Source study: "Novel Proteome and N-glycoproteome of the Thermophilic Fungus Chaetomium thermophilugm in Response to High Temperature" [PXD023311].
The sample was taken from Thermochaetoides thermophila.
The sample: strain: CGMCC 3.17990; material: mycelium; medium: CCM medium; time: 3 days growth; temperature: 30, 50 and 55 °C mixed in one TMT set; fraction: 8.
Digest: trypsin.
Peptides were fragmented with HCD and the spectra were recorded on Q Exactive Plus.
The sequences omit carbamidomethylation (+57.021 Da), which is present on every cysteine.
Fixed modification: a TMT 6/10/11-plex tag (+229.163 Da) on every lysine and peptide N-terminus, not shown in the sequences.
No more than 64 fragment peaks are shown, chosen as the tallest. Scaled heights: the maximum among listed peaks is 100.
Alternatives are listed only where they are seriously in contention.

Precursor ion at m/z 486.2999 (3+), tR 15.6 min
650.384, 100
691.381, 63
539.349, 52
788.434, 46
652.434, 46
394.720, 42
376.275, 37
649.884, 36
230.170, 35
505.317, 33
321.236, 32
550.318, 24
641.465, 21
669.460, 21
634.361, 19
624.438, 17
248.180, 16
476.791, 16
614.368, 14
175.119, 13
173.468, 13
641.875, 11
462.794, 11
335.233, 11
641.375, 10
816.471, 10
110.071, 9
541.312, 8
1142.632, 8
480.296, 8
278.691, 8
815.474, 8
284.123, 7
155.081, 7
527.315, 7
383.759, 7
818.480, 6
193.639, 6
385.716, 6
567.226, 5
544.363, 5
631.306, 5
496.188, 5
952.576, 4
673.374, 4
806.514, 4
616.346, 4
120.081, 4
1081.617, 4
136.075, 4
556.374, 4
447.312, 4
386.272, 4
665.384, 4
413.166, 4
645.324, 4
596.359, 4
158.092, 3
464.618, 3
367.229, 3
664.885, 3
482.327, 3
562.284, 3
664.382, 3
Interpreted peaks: 376.28 -> y1 +K, 505.32 -> y2 +E, 634.36 -> y3 +E, 691.38 -> y4 +G, 788.43 -> y5 +P, 394.72 -> y5^2, 386.27 -> b1 +R, 193.64 -> b1^2, 556.37 -> b3 +LG, 278.69 -> b3^2, 669.46 -> b4 +L, 335.23 -> b4^2, 383.76 -> b5^2 +P, 952.58 -> b7 +GE, 476.79 -> b7^2, 1081.62 -> b8 +E, 541.31 -> b8^2, 616.35 -> y3-18, 673.37 -> y4-18, 385.72 -> y5-18^2, 527.32 -> y8-18^2, 482.33 -> b2-17, 539.35 -> b3-17, 652.43 -> b4-17, 806.51 -> b6-17, 641.47 -> a4, 480.30 -> prec-18^3, 155.08 -> internal-PG, 284.12 -> internal-PGE, 413.17 -> internal-PGEE, 230.17 -> whole tag
Ranking:
1) RLGLPGEEK, 0.99
Monoisotopic mass: 1455.8815 Da
Precursor error: -2.5 ppm
Intensity explained: 57%
Backbone bonds with an ion: 7 of 8
Protein: thioredoxin-disulfide reductase (NADPH) (CTHT_0059240, G0SD78)
Species: Chaetomium thermophilum
Measured neutral mass: 1455.878 Da
Order not fixed by the main ion series: L2-G3